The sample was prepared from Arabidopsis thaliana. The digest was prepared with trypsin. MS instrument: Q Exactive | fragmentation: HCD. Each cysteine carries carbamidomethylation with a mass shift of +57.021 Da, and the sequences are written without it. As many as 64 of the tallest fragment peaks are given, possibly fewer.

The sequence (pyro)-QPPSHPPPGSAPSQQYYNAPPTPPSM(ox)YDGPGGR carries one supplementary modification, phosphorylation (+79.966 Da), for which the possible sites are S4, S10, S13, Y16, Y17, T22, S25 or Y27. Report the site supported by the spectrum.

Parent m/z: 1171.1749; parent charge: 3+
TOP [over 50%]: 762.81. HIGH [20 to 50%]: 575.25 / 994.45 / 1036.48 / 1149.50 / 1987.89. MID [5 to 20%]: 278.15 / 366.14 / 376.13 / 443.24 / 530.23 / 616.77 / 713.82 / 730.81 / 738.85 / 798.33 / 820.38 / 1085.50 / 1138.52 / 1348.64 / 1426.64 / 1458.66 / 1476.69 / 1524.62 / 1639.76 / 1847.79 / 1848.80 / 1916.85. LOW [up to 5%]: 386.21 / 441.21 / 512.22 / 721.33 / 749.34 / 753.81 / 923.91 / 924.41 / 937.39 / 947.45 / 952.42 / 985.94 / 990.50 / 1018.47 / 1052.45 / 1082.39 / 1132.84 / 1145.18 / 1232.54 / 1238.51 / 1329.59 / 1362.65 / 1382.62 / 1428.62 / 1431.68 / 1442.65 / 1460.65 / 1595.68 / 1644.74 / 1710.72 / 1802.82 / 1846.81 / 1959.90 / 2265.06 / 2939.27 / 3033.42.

T22, not S25, is consistent with y11^2 at 575.25, y10 at 1052.45 and y11 at 1149.50. y14^2 at 762.81, b19^2 at 994.45 and b19 at 1987.89: consistent with T22, not with Y17. ion(s): y11^2 at 575.25, y10 at 1052.45 and y11 at 1149.50 | fits: T22 | does not fit: Y27. The answer is T22, corresponding to (pyro)-QPPSHPPPGSAPSQQYYNAPPT(ph)PPSM(ox)YDGPGGR.

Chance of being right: 99%
Explained peaks:
  278.15 a3
  376.13 internal PPT(ph)
  386.21 y4
  441.21 internal PSQQ
  443.24 y5
  512.22 b5-18
  530.23 b5
  575.25 y11^2
  616.77 y12-98^2
  713.82 y14-98^2
  721.33 y7
  730.81 y14-64^2
  738.85 b15^2
  749.34 y15-98^2
  753.81 y14-18^2
  762.81 y14^2
  798.33 y15^2
  820.38 b16^2
  937.39 y9-18
  985.94 b19-17^2
  994.45 b19^2
  1018.47 b11-18
  1036.48 b11
  1052.45 y10
  1085.50 y11-64
  1138.52 p-98^3
  1149.50 y11
  1232.54 y12-98
  1238.51 y22^2
  1329.59 y13-98
  1348.64 b14
  1426.64 y14-98
  1442.65 y28-98^2
  1476.69 b15
  1524.62 y14
  1639.76 b16
  1802.82 b17
  1916.85 b18
  1959.90 a19
  1987.89 b19
  2265.06 b22-98